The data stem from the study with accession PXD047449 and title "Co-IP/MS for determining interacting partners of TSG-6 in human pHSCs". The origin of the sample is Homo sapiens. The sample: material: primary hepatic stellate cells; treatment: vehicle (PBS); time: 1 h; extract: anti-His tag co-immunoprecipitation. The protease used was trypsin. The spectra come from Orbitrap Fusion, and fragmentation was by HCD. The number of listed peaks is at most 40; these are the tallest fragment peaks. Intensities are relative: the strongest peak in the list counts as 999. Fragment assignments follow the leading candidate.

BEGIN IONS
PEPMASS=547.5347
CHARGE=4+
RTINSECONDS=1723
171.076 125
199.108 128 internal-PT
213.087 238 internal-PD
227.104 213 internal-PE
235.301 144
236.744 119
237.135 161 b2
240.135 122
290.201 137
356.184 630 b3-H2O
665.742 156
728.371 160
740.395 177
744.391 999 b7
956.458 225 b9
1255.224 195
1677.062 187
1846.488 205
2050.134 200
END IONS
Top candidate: HVHPTTAPDVTSSLPEEKNK, toss-up
Precursor neutral mass: 2186.110 Da